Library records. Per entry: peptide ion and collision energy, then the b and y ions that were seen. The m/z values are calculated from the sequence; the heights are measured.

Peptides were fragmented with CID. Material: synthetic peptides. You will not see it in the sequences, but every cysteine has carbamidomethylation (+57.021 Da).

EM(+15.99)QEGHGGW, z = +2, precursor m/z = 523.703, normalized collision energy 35
m/z=205.097 h=57 annotation=y(1)
m/z=262.119 h=14 annotation=y(2)
m/z=277.085 h=5 annotation=b(2)
m/z=319.140 h=10 annotation=y(3)
m/z=364.637 h=5 annotation=b(6)++
m/z=385.664 h=62 annotation=y(7)++
m/z=405.144 h=10 annotation=b(3)
m/z=421.659 h=38 annotation=b(8)++
m/z=456.199 h=14 annotation=y(4)
m/z=459.182 h=24 annotation=y(8)++
m/z=513.220 h=100 annotation=y(5)
m/z=642.263 h=43 annotation=y(6)
m/z=728.267 h=10 annotation=b(6)
m/z=770.322 h=43 annotation=y(7)
m/z=785.288 h=5 annotation=b(7)
m/z=842.310 h=48 annotation=b(8)

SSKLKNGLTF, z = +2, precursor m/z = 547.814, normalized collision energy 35
m/z=166.086 h=19 annotation=y(1)
m/z=175.071 h=6 annotation=b(2)
m/z=267.134 h=59 annotation=y(2)
m/z=272.676 h=1 annotation=b(5)++
m/z=303.166 h=14 annotation=b(3)
m/z=329.698 h=2 annotation=b(6)++
m/z=358.208 h=1 annotation=b(7)++
m/z=380.218 h=7 annotation=y(3)
m/z=396.734 h=2 annotation=y(7)++
m/z=414.751 h=10 annotation=b(8)++
m/z=416.250 h=52 annotation=b(4)
m/z=437.239 h=3 annotation=y(4)
m/z=460.782 h=100 annotation=y(8)++
m/z=465.274 h=84 annotation=b(9)++
m/z=504.298 h=20 annotation=y(9)++
m/z=551.282 h=1 annotation=y(5)
m/z=658.388 h=7 annotation=b(6)
m/z=679.377 h=65 annotation=y(6)
m/z=715.410 h=5 annotation=b(7)
m/z=792.461 h=80 annotation=y(7)
m/z=828.494 h=69 annotation=b(8)
m/z=920.556 h=9 annotation=y(8)
m/z=929.541 h=22 annotation=b(9)

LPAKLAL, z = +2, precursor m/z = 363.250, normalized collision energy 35
m/z=132.102 h=2 annotation=y(1)
m/z=211.144 h=6 annotation=b(2)
m/z=297.702 h=2 annotation=b(6)++
m/z=306.708 h=100 annotation=y(6)++
m/z=515.355 h=21 annotation=y(5)
m/z=594.397 h=4 annotation=b(6)
m/z=612.408 h=23 annotation=y(6)

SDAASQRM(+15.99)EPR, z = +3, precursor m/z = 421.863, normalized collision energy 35
m/z=175.119 h=6 annotation=y(1)
m/z=203.066 h=13 annotation=b(2)
m/z=272.172 h=6 annotation=y(2)
m/z=274.103 h=5 annotation=b(3)
m/z=345.140 h=3 annotation=b(4)
m/z=352.679 h=2 annotation=y(5)++
m/z=358.670 h=11 annotation=b(7)++
m/z=401.214 h=5 annotation=y(3)
m/z=432.173 h=2 annotation=b(5)
m/z=460.224 h=37 annotation=y(7)++
m/z=495.743 h=27 annotation=y(8)++
m/z=496.709 h=4 annotation=b(9)++
m/z=531.261 h=100 annotation=y(9)++
m/z=545.235 h=2 annotation=b(10)++
m/z=548.250 h=6 annotation=y(4)
m/z=588.775 h=4 annotation=y(10)++

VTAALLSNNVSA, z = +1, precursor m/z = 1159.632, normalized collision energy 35
m/z=569.366 h=4 annotation=b(6)
m/z=591.273 h=3 annotation=y(6)
m/z=656.398 h=2 annotation=b(7)
m/z=704.357 h=4 annotation=y(7)
m/z=770.441 h=3 annotation=b(8)
m/z=817.441 h=4 annotation=y(8)
m/z=884.484 h=17 annotation=b(9)
m/z=888.479 h=3 annotation=y(9)
m/z=959.516 h=2 annotation=y(10)
m/z=983.552 h=100 annotation=b(10)
m/z=1070.584 h=18 annotation=b(11)

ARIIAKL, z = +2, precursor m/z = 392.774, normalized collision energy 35
m/z=132.102 h=5 annotation=y(1)
m/z=228.146 h=3 annotation=b(2)
m/z=260.197 h=7 annotation=y(2)
m/z=327.227 h=7 annotation=b(6)++
m/z=331.234 h=6 annotation=y(3)
m/z=341.230 h=3 annotation=b(3)
m/z=454.314 h=24 annotation=b(4)
m/z=525.351 h=100 annotation=b(5)
m/z=557.402 h=2 annotation=y(5)
m/z=653.446 h=26 annotation=b(6)

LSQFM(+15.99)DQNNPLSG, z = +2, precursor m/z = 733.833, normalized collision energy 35
m/z=276.155 h=3 annotation=y(3)
m/z=329.182 h=5 annotation=b(3)
m/z=373.208 h=41 annotation=y(4)
m/z=476.250 h=14 annotation=b(4)
m/z=487.251 h=19 annotation=y(5)
m/z=601.294 h=29 annotation=y(6)
m/z=623.286 h=44 annotation=b(5)
m/z=844.380 h=34 annotation=y(8)
m/z=866.371 h=20 annotation=b(7)
m/z=980.414 h=27 annotation=b(8)
m/z=991.415 h=19 annotation=y(9)
m/z=1094.457 h=100 annotation=b(9)
m/z=1138.483 h=12 annotation=y(10)
m/z=1191.510 h=3 annotation=b(10)
m/z=1304.594 h=8 annotation=b(11)

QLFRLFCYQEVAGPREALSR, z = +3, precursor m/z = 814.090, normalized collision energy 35
m/z=242.150 h=1 annotation=b(2)
m/z=262.151 h=4 annotation=y(2)
m/z=288.161 h=2 annotation=y(5)++
m/z=366.212 h=2 annotation=y(6)++
m/z=375.235 h=2 annotation=y(3)
m/z=389.218 h=2 annotation=b(3)
m/z=414.738 h=6 annotation=y(7)++
m/z=443.249 h=13 annotation=y(8)++
m/z=446.272 h=32 annotation=y(4)
m/z=478.767 h=4 annotation=y(9)++
m/z=483.255 h=2 annotation=b(7)++
m/z=528.301 h=100 annotation=y(10)++
m/z=545.319 h=11 annotation=b(4)
m/z=564.787 h=13 annotation=b(8)++
m/z=575.315 h=14 annotation=y(5)
m/z=592.823 h=6 annotation=y(11)++
m/z=628.816 h=6 annotation=b(9)++
m/z=656.852 h=5 annotation=y(12)++
m/z=658.404 h=12 annotation=b(5)
m/z=693.337 h=15 annotation=b(10)++
m/z=731.416 h=2 annotation=y(6)
m/z=738.384 h=24 annotation=y(13)++
m/z=742.871 h=10 annotation=b(11)++
m/z=778.390 h=21 annotation=b(12)++
m/z=805.472 h=57 annotation=b(6)
m/z=806.901 h=4 annotation=b(13)++
m/z=818.399 h=5 annotation=y(14)++
m/z=828.469 h=2 annotation=y(7)
m/z=885.490 h=5 annotation=y(8)
m/z=891.933 h=64 annotation=y(15)++
m/z=933.478 h=12 annotation=b(15)++
m/z=948.475 h=76 annotation=y(16)++
m/z=956.527 h=6 annotation=y(9)
m/z=965.503 h=12 annotation=b(7)
m/z=997.999 h=14 annotation=b(16)++
m/z=1026.526 h=4 annotation=y(17)++
m/z=1033.517 h=6 annotation=b(17)++
m/z=1055.596 h=2 annotation=y(10)
m/z=1090.059 h=23 annotation=b(18)++
m/z=1100.060 h=6 annotation=y(18)++
m/z=1128.566 h=12 annotation=b(8)
m/z=1133.576 h=40 annotation=b(19)++
m/z=1184.638 h=1 annotation=y(11)
m/z=1256.625 h=7 annotation=b(9)
m/z=1385.667 h=29 annotation=b(10)
m/z=1484.735 h=4 annotation=b(11)
m/z=1555.773 h=5 annotation=b(12)
m/z=1612.794 h=2 annotation=b(13)

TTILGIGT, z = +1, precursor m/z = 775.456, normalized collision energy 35
m/z=316.187 h=4 annotation=b(3)
m/z=347.193 h=2 annotation=y(4)
m/z=429.271 h=9 annotation=b(4)
m/z=460.277 h=12 annotation=y(5)
m/z=486.292 h=20 annotation=b(5)
m/z=573.361 h=6 annotation=y(6)
m/z=599.376 h=100 annotation=b(6)
m/z=656.398 h=35 annotation=b(7)

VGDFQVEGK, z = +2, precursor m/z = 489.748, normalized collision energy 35
m/z=147.113 h=10 annotation=y(1)
m/z=157.097 h=20 annotation=b(2)
m/z=204.134 h=54 annotation=y(2)
m/z=216.626 h=2 annotation=y(4)++
m/z=272.124 h=37 annotation=b(3)
m/z=280.656 h=1 annotation=y(5)++
m/z=333.177 h=37 annotation=y(3)
m/z=354.190 h=4 annotation=y(6)++
m/z=411.703 h=59 annotation=y(7)++
m/z=419.193 h=20 annotation=b(4)
m/z=432.245 h=63 annotation=y(4)
m/z=440.214 h=14 annotation=y(8)++
m/z=547.251 h=28 annotation=b(5)
m/z=560.304 h=59 annotation=y(5)
m/z=646.320 h=28 annotation=b(6)
m/z=707.372 h=62 annotation=y(6)
m/z=775.362 h=46 annotation=b(7)
m/z=822.399 h=100 annotation=y(7)
m/z=832.384 h=15 annotation=b(8)
m/z=879.421 h=100 annotation=y(8)

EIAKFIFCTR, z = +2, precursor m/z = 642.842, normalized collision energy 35
m/z=243.134 h=2 annotation=b(2)
m/z=276.167 h=2 annotation=y(2)
m/z=314.171 h=2 annotation=b(3)
m/z=436.197 h=10 annotation=y(3)
m/z=442.266 h=5 annotation=b(4)
m/z=486.260 h=18 annotation=y(7)++
m/z=521.779 h=33 annotation=y(8)++
m/z=578.321 h=13 annotation=y(9)++
m/z=583.266 h=39 annotation=y(4)
m/z=589.334 h=10 annotation=b(5)
m/z=696.350 h=55 annotation=y(5)
m/z=702.419 h=8 annotation=b(6)
m/z=843.418 h=100 annotation=y(6)
m/z=849.487 h=2 annotation=b(7)
m/z=971.513 h=11 annotation=y(7)
m/z=1042.550 h=12 annotation=y(8)